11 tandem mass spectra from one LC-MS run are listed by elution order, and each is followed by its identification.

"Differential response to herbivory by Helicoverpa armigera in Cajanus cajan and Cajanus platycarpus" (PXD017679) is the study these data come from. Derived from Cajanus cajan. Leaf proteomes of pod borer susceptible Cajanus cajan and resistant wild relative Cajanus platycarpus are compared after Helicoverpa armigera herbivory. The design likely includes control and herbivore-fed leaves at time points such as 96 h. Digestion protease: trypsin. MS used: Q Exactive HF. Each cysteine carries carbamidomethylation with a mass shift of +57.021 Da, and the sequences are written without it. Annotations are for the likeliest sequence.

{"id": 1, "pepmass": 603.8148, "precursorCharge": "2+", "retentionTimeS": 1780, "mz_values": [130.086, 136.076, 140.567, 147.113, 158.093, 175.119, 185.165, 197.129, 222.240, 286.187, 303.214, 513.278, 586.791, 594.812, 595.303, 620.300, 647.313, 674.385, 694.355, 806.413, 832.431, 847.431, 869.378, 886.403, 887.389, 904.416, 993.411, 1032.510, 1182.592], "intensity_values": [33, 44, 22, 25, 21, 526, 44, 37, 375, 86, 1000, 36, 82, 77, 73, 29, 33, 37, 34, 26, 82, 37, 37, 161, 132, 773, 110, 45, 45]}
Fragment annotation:
ion	m/z
y1+	175.119
y2+	303.214
y5+	694.355
b4+	513.278
b7+	904.416
b8+	1032.510
y1-NH3+	158.093
y2-NH3+	286.187
b7-H2O+	886.403
b7-NH3+	887.389
precursor-H2O++	594.812
precursor-NH3++	595.303
Possible identities: {"QLRDEFDKR": "90%"}
Precursor error: -0.2 ppm
Share of listed intensity explained: 73%

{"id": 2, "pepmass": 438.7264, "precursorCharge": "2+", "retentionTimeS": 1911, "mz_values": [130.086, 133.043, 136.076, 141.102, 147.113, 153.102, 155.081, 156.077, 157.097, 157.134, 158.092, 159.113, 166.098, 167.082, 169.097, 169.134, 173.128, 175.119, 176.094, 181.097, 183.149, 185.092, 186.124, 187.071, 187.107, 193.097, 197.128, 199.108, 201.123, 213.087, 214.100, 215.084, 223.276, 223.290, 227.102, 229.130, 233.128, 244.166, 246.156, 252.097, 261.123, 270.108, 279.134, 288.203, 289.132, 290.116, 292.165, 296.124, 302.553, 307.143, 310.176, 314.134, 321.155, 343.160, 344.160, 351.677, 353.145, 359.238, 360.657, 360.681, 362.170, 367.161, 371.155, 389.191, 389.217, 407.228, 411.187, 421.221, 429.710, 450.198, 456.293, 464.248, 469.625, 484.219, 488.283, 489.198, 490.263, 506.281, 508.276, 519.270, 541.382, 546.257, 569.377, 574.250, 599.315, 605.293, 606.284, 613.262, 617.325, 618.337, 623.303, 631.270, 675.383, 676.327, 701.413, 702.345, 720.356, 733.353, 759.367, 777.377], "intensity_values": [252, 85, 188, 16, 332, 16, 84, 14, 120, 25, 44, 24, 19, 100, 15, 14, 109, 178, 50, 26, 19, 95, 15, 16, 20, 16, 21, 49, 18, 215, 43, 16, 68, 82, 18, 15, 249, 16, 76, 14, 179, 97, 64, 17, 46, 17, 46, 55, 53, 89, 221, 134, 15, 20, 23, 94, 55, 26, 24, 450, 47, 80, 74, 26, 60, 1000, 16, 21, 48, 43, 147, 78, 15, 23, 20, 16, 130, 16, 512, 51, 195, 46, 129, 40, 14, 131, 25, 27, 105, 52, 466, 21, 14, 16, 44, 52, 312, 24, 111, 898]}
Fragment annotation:
ion	m/z
y1+	147.113
y2+	310.176
y3+	407.228
y4+	508.276
y5+	623.303
y6+	720.356
y6++	360.681
y7+	777.377
y7++	389.191
b2+	157.097
y1-NH3+	130.086
y2-H2O+	292.165
y3-H2O+	389.217
y4-H2O+	490.263
y5-H2O+	605.293
y6-H2O+	702.345
y6-H2O++	351.677
y7-H2O+	759.367
internal GP	155.081
internal TP-H2O	181.097
internal PD-CO	185.092
internal TP	199.108
internal PD	213.087
internal PY-CO	233.128
internal PY	261.123
internal GPD	270.108
internal PDT-H2O	296.124
internal PDT	314.134
internal TPY-H2O	344.160
internal TPY	362.170
internal GPDT	371.155
internal PDTP	411.187
internal PDTPY	574.250
immonium Y	136.076
Possible identities: {"VGPDTPYK": "99%"}
Precursor error: -0.7 ppm
Share of listed intensity explained: 70%

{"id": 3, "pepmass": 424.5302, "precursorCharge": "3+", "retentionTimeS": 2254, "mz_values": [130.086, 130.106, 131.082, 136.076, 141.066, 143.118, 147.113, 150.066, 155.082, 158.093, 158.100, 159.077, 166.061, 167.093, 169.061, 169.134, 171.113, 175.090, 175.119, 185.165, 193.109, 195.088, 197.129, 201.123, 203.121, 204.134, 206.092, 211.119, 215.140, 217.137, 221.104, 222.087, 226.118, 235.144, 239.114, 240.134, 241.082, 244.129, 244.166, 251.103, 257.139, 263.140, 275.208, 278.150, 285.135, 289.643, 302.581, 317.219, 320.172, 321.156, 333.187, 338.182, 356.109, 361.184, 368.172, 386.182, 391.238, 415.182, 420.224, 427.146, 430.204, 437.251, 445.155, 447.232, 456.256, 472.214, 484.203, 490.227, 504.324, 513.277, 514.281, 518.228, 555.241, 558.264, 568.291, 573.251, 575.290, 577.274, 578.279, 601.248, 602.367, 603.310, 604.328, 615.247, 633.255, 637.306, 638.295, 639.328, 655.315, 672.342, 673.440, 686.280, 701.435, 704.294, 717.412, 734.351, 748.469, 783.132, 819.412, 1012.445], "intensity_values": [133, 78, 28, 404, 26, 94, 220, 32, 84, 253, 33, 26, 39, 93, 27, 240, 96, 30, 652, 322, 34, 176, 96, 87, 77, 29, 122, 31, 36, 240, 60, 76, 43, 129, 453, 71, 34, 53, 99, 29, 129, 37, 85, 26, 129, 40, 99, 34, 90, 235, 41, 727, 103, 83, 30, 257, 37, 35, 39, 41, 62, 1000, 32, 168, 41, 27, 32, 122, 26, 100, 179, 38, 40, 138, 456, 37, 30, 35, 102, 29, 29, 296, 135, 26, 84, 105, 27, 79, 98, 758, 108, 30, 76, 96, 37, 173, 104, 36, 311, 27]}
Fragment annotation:
ion	m/z
y1+	175.119
y2+	338.182
y3+	437.251
y4+	568.291
y5+	639.328
y5++	320.172
y8+	1012.445
b4+	518.228
b5+	633.255
b6+	704.294
y1-NH3+	158.093
y2-NH3+	321.156
y3-NH3+	420.224
b4-NH3++	251.103
b5-H2O+	615.247
b6-H2O+	686.280
internal EEDA	445.155
immonium Y	136.076
Possible identities: {"MKEEDAMVYR": "99%"}
Precursor error: +0.1 ppm
Share of listed intensity explained: 34%

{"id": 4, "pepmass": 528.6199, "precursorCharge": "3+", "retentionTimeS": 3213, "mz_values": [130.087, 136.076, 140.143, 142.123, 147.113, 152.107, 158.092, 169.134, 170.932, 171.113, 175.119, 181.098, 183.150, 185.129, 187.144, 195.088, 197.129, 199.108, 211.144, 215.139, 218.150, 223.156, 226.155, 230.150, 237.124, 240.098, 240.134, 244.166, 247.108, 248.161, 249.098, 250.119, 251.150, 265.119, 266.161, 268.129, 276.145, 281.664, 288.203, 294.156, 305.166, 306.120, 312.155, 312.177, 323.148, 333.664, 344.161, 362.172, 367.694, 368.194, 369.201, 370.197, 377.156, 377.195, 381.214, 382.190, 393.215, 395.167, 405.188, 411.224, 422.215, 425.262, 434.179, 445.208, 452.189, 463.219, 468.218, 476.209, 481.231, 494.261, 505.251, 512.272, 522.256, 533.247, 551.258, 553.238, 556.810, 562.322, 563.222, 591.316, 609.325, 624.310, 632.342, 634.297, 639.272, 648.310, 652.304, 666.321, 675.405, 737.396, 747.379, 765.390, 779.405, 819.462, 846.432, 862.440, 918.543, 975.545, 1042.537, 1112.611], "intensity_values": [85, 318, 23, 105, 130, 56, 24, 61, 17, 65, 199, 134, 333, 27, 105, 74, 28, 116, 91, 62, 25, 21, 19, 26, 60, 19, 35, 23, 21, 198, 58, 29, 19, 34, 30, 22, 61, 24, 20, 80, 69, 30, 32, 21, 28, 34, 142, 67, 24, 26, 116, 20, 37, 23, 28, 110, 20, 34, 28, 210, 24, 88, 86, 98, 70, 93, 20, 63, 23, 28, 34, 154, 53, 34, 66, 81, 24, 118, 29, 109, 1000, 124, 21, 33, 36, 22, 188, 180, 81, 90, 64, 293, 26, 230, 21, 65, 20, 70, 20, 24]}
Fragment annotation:
ion	m/z
y1+	147.113
y2+	248.161
y3+	411.224
y4+	512.272
y5+	609.325
y5++	305.166
y7+	819.462
y10+	1112.611
y10++	556.810
b2+	215.139
b6+	666.321
b6++	333.664
b7+	765.390
b8+	862.440
y1-NH3+	130.087
y2-H2O+	230.150
y3-H2O+	393.215
y4-H2O+	494.261
y5-H2O+	591.316
b2-H2O+	197.129
b6-H2O+	648.310
b7-H2O+	747.379
a2+	187.144
a7+	737.396
internal PT-CO	171.113
internal PT-H2O	181.098
internal PI-CO	183.150
internal HG	195.088
internal PT	199.108
internal PI	211.144
internal TY-CO	237.124
internal TY-H2O	247.108
internal TY	265.119
internal HGV	294.156
internal QHG	323.148
internal PTY-H2O	344.161
internal PTY	362.172
internal EQH-H2O	377.156
internal EQH	395.167
internal QHGV	422.215
internal EQHG	452.189
internal PTYT	463.219
immonium Y	136.076
Possible identities: {"LTEQHGVPIPTYTK": "99%"}
Precursor error: +1.5 ppm
Share of listed intensity explained: 64%

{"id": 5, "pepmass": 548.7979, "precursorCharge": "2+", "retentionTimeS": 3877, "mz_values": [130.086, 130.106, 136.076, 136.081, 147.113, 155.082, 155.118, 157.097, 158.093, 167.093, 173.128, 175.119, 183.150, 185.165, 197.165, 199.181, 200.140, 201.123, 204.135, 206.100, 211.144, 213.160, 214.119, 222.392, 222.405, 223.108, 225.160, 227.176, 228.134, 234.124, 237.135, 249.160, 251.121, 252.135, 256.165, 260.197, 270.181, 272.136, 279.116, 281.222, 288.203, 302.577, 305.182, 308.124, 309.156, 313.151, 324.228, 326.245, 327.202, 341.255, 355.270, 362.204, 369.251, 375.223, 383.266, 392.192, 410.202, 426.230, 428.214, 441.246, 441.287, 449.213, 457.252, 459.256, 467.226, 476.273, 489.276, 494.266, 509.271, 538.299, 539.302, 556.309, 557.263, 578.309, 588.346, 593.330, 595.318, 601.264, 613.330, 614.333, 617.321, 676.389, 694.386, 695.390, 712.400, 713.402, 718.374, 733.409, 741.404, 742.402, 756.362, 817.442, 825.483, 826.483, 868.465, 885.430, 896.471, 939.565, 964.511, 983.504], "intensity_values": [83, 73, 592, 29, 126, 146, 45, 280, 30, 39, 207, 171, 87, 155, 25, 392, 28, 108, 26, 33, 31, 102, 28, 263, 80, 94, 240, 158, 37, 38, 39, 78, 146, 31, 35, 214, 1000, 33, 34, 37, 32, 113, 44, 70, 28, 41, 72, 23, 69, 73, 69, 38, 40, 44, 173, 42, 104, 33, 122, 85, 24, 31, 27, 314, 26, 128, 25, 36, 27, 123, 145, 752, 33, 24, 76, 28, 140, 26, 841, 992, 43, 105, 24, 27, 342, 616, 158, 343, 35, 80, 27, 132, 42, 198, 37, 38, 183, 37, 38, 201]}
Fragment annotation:
ion	m/z
y1+	147.113
y2+	260.197
y3+	375.223
y4+	476.273
y6+	676.389
y7+	733.409
y8+	896.471
y9+	983.504
b2+	201.123
y1-NH3+	130.086
a2+	173.128
immonium Y	136.076
Possible identities: {"LSYGSITDLK": "99%"}
Precursor error: +0.1 ppm
Share of listed intensity explained: 18%
Probable co-eluting peptide: GVLLVGPPGTGK [z=2] - b2+ 157.097, y2+ 204.135, b3+ 270.181, y3+ 305.182, y4+ 362.204, b4+ 383.266, y5+ 459.256, y6+ 556.309, y7+ 613.330, y8+ 712.400, y9+ 825.483

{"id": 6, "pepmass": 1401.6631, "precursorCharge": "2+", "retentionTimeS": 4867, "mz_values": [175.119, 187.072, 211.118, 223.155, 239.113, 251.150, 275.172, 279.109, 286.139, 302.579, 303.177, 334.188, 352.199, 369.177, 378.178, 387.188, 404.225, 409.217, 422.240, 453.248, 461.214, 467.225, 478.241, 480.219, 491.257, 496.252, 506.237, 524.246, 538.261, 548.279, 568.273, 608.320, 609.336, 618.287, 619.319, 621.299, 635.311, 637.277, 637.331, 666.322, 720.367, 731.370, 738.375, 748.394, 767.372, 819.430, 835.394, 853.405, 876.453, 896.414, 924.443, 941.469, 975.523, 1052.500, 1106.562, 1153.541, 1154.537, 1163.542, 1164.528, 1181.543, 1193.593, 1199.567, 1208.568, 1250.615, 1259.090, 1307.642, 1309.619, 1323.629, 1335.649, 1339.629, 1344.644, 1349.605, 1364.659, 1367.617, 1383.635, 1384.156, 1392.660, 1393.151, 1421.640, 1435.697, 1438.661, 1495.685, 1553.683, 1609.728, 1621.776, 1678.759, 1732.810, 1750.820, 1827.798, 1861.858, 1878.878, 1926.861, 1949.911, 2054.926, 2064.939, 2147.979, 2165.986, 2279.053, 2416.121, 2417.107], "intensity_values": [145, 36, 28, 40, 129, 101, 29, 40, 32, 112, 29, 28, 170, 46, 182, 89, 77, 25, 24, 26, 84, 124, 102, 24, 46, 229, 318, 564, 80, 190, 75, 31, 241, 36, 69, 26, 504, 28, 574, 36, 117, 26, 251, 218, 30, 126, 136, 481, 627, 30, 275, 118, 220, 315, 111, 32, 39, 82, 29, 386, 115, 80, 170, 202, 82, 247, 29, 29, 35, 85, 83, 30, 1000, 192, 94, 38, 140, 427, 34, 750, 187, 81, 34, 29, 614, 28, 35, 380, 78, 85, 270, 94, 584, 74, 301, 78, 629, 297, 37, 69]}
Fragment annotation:
ion	m/z
y1+	175.119
y2+	303.177
y3+	404.225
y4+	491.257
y5+	548.279
y6+	635.311
y7+	748.394
y8+	819.430
y9+	876.453
y10+	975.523
y11+	1106.562
y12+	1193.593
y13+	1250.615
y14+	1307.642
y15+	1364.659
y16+	1435.697
y17+	1621.776
y18+	1750.820
y19+	1878.878
y20+	1949.911
y21+	2064.939
y22+	2165.986
y23+	2279.053
y24+	2416.121
y24++	1208.568
y25++	1259.090
b2+	187.072
b3+	286.139
b4+	387.188
b5+	524.246
b6+	637.331
b7+	738.375
b8+	853.405
b9+	924.443
b10+	1052.500
b11+	1181.543
b12+	1367.617
b13+	1438.661
b14+	1495.685
b16+	1609.728
b18+	1827.798
b19+	1926.861
b21+	2054.926
y6-NH3+	618.287
y7-NH3+	731.370
y18-H2O+	1732.810
y19-NH3+	1861.858
y22-H2O+	2147.979
y24-H2O++	1199.567
b4-H2O+	369.177
b5-H2O+	506.237
b6-H2O+	619.319
b7-H2O+	720.367
b8-H2O+	835.394
b11-H2O+	1163.542
b12-H2O+	1349.605
b13-NH3+	1421.640
b17-H2O+	1678.759
a5+	496.252
a6+	609.336
a11+	1153.541
a12+	1339.629
precursor-H2O++	1392.660
precursor-NH3++	1393.151
internal TH-CO	211.118
internal HL-CO	223.155
internal TH	239.113
internal HL	251.150
internal THL-H2O	334.188
internal THL	352.199
internal AVTH	409.217
internal THLT	453.248
internal HLTD	467.225
a11+ M+1	1154.537
y24+ M+1	2417.107
Possible identities: {"DAVTHLTDAQEWAGGGSMVGAISGSTQR": "99%"}
Precursor error: +2.8 ppm
Share of listed intensity explained: 91%

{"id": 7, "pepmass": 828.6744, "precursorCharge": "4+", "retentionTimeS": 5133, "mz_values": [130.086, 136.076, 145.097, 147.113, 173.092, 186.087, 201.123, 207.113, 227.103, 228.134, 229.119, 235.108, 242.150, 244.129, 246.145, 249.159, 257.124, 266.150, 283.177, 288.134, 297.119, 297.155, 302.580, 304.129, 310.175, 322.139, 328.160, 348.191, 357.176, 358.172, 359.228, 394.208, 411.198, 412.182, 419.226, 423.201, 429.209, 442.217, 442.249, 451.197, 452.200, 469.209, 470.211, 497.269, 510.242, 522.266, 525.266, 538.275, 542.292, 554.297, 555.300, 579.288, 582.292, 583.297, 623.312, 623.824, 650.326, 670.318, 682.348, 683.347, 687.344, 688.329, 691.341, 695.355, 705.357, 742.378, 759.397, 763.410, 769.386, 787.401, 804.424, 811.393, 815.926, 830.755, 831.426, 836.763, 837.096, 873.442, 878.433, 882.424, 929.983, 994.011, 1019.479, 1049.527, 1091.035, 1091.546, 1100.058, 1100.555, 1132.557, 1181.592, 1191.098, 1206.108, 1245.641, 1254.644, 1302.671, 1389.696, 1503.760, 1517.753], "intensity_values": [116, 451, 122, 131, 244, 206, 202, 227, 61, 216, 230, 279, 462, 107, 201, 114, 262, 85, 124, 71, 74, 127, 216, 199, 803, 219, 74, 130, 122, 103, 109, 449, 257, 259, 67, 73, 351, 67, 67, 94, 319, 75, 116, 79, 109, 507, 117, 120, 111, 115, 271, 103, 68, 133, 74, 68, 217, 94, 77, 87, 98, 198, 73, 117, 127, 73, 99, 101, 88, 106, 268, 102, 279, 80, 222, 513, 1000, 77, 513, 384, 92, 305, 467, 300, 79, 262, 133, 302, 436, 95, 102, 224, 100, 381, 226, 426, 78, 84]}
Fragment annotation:
ion	m/z
y1+	147.113
y2+	310.175
y5+	682.348
y6+	811.393
y7+	882.424
y8+	1019.479
y8++	510.242
y9+	1132.557
y10+	1245.641
y11+	1302.671
y12+	1389.696
y12++	695.355
y13+	1517.753
y14++	815.926
y15++	873.442
y16++	929.983
y18++	994.011
y22++	1206.108
y23++	1254.644
y23+++	836.763
b2+	173.092
b3+	244.129
b4+	358.172
b5+	429.209
b6+	542.292
b7+	705.357
b8+	804.424
y1-NH3+	130.086
y19-NH3++	1049.527
b5-H2O+	411.198
b5-NH3+	412.182
b6-NH3+	525.266
b7-H2O+	687.344
b7-NH3+	688.329
b8-NH3+	787.401
a2+	145.097
internal AN	186.087
internal ID-CO	201.123
internal ID	229.119
internal LQ	242.150
internal QQ	257.124
internal PPA	266.150
internal PAQ	297.155
internal AQQ	328.160
internal AIY	348.191
internal DLQ	357.176
internal PPAQ	394.208
internal PPAQQ	522.266
internal PPAQQG	579.288
immonium Y	136.076
y23+++ M+1	837.096
Possible identities: {"TAANAIYVPPAQQGAIDLQSGILHAEEKDYK": "99%"}
Precursor error: -4.5 ppm
Share of listed intensity explained: 66%

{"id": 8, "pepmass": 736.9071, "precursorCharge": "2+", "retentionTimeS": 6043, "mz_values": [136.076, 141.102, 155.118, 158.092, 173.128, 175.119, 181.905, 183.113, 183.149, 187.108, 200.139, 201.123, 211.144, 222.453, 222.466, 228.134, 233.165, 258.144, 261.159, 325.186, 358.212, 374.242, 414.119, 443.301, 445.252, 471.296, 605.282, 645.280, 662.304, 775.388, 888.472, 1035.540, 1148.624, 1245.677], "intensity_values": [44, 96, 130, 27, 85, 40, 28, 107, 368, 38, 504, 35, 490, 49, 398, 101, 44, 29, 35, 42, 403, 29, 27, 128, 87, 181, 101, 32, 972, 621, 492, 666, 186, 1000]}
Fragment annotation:
ion	m/z
y1+	175.119
y5+	445.252
y6+	605.282
y7+	662.304
y8+	775.388
y9+	888.472
y10+	1035.540
y11+	1148.624
y12+	1245.677
b2+	228.134
b3+	325.186
y1-NH3+	158.092
y7-NH3+	645.280
a2+	200.139
internal IP-CO	183.149
internal IP	211.144
internal LF-CO	233.165
internal LF	261.159
internal PLF	358.212
internal LFL	374.242
internal IPLF	471.296
Possible identities: {"NIPLFLIGCGGVGR": "99%"}
Precursor error: +1.8 ppm
Share of listed intensity explained: 84%

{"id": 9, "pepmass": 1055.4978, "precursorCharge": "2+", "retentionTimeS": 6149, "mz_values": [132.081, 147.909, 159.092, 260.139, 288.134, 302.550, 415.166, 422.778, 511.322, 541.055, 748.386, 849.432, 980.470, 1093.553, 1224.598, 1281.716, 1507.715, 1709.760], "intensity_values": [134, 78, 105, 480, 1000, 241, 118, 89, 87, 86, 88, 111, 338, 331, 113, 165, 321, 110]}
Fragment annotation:
ion	m/z
y7+	748.386
y8+	849.432
y9+	980.470
y10+	1093.553
y11+	1224.598
y14+	1507.715
y16+	1709.760
b2+	288.134
a2+	260.139
internal PGEM	415.166
immonium W	159.092
Possible identities: {"TWIDSPGEMIMTNLTTGDK": "90%"}
Precursor error: +2.5 ppm
Share of listed intensity explained: 78%

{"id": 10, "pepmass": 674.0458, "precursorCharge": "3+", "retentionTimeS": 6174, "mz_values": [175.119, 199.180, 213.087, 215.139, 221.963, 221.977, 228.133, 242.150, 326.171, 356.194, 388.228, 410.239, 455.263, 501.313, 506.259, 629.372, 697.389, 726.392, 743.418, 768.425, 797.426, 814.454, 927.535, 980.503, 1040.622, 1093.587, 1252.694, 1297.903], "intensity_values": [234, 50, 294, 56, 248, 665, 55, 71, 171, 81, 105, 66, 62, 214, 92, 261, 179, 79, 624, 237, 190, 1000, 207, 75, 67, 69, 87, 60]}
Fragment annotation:
ion	m/z
y1+	175.119
y3+	388.228
y4+	501.313
y5+	629.372
y6+	743.418
y7+	814.454
y8+	927.535
y9+	1040.622
y11+	1252.694
b3+	242.150
b4+	356.194
b5+	455.263
b7+	697.389
b8+	768.425
b10+	980.503
b11+	1093.587
y6-NH3+	726.392
y7-NH3+	797.426
internal PD	213.087
internal LN	228.133
internal PDL	326.171
Possible identities: {"AGLNVEIAPDLIANQLNVR": "99%"}
Precursor error: +2.1 ppm
Share of listed intensity explained: 78%

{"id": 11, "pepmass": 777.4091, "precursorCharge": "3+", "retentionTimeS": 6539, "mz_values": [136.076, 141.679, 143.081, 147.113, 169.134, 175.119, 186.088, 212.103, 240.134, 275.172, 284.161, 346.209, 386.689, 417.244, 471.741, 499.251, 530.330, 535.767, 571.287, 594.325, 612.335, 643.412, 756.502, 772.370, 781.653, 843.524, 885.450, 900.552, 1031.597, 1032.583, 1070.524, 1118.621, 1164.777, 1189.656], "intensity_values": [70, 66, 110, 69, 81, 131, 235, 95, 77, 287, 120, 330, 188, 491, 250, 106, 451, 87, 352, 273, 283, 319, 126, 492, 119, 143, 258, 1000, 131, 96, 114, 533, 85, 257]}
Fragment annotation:
ion	m/z
y1+	147.113
y3+	275.172
y4+	346.209
y5+	417.244
y6+	530.330
y7+	643.412
y8+	756.502
y9+	843.524
y10+	900.552
y11+	1031.597
y12+	1118.621
y13+	1189.656
b3+	284.161
b5+	499.251
b6+	612.335
b7+	772.370
b8+	885.450
b10+	1070.524
b6-H2O+	594.325
internal AA	143.081
internal GQ	186.088
Possible identities: {"SPVNTICLGQAASMGSLLLAAGAK": "98%"}
Precursor error: -3.4 ppm
Share of listed intensity explained: 78%